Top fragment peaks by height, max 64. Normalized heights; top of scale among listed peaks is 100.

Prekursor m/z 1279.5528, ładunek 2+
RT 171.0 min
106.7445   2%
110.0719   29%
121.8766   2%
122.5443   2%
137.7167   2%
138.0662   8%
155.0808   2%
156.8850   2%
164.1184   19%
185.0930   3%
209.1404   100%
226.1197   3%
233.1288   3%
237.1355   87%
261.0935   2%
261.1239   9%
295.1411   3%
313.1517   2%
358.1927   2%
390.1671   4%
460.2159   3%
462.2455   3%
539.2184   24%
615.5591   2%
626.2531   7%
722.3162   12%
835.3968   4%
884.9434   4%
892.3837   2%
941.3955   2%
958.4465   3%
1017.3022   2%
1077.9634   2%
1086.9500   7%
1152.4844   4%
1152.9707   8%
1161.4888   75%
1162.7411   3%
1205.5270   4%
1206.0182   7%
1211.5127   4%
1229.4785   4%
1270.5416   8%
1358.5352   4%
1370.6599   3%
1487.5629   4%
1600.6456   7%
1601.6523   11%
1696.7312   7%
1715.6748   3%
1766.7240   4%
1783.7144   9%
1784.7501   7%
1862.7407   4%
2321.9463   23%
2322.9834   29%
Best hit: HVPGASFFDIEEC[+57.0215]RDTASPYEM
Probability correct: 90%
PTMs: carbamidomethylation on C13 | Calculated monoisotopic mass: 2557.0890 Da | Cleavages seen: 10 of 21 | Source protein: Thiosulfate sulfurtransferase (TST, Q16762) | Organism: Homo sapiens | Measured neutral mass: 2557.091 Da | Order not fixed by the main ion series: H1-V2, P3-A5, S6-F7, C13-A17, P19-M22
Matched peaks: a2 = 209.1404, b2 = 237.1355, y20^2 = 1161.4888, imm(H) = 110.0719, y4 = 539.2184, y20 = 2321.9463, y13 13C = 1601.6523, internal-PY = 261.1239, precursor-H2O^2 = 1270.5416, y20-NH3^2 = 1152.9707, y5 = 626.2531, y13 = 1600.6456, internal-PYE = 390.1671, y12 = 1487.5629, y11 = 1358.5352, y10 = 1229.4785, y15 = 1862.7407, y20-H2O^2 = 1152.4844, b9 = 958.4465, internal-PY-CO = 233.1288, y14 = 1715.6748, internal-SP = 185.0930, internal-PGASF = 460.2159, b5 = 462.2455, internal-PGA = 226.1197, y2-H2O = 261.0935, internal-PGAS = 313.1517, internal-PG = 155.0808

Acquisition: The sample was sourced from Homo sapiens. Conditions of this sample: material: colorectal tissue, microdissected cells (FFPE); clinical group: adenoma. The fragmentation method was HCD.